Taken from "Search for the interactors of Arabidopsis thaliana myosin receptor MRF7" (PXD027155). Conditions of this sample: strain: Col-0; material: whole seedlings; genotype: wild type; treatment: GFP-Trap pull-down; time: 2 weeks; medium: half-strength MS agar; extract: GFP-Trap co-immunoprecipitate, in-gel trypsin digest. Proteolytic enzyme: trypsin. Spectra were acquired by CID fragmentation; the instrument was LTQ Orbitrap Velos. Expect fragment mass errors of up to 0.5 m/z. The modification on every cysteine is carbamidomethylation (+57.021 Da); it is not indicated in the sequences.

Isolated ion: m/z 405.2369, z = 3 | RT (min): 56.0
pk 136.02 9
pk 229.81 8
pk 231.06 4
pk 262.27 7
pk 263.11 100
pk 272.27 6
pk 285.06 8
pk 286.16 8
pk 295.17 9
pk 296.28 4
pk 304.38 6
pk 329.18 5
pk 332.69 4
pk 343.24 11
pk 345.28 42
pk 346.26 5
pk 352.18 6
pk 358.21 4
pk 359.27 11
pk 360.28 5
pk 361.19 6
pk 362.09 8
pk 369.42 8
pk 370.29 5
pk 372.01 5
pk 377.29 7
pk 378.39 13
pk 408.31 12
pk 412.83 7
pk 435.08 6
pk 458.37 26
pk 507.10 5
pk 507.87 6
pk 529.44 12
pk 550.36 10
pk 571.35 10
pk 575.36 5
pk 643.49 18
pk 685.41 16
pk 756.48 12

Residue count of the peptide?
11 residues in total.

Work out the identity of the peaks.
* 458.37 = y4
* 229.81 = y4 2+
* 529.44 = y5 +A
* 643.49 = y6 +N
* 377.29 = b3 +FQT
* 571.35 = b5 +PP
* 685.41 = b6 +N
* 343.24 = b6 2+
* 756.48 = b7 +A
* 359.27 = y3 or b3-H2O

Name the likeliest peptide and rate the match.
FQTPPNAVLVK, confident, 98%

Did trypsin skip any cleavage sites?
The peptide contains none.

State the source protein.
Protein CHAPERONE-LIKE PROTEIN OF POR1, chloroplastic (C24_LOCUS15357, A0A5S9XJR6), residues 256 to 266; number of other genes with the same peptide: 4.

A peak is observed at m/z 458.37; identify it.
Peak m/z 458.37 -> y4: the last 4 residues (VLVK), charge 1+.